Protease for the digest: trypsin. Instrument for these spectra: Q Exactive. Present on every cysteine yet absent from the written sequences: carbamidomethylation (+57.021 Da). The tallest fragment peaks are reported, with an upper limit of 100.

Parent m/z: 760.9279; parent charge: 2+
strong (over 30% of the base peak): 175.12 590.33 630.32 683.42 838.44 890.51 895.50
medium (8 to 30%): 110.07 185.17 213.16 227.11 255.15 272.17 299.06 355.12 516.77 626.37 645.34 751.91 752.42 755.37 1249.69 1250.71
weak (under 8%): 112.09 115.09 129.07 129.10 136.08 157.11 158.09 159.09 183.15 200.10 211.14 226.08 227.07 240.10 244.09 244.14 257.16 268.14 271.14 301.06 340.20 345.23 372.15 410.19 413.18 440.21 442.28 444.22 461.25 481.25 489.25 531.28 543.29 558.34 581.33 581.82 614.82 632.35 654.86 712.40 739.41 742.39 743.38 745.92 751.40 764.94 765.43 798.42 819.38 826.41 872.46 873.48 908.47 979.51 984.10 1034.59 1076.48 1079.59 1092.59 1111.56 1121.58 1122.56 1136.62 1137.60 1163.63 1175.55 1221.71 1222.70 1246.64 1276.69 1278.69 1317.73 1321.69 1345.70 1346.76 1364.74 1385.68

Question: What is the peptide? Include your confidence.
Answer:
  LVEQRPDGLAGLPR (almost certain)

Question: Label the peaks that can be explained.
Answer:
- 112.09: R-17 immonium
- 129.07: int. AG
- 157.11: y1-18
- 158.09: y1-17
- 175.12: y1
- 183.15: int. LP-28
- 185.17: a2
- 211.14: int. LP
- 213.16: b2
- 255.15: y2-17
- 272.17: y2
- 442.28: y4
- 581.33: y11-18^2
- 581.82: y11-17^2
- 590.33: y11^2
- 626.37: b5
- 654.86: y12^2
- 683.42: y7
- 751.91: precursor-18^2
- 752.42: precursor-17^2
- 838.44: b7
- 895.50: y9
- 1034.59: y10-17
- 1079.59: b10
- 1136.62: b11
- 1249.69: b12
- 1346.76: b13
Further peaks fit a co-eluting peptide: QDQLSSTHPIVADAPDM[Oxidation]DAVR (3+), giving b2 244.09, y3 345.23, b3 372.15, y11 1175.55, y13 1385.68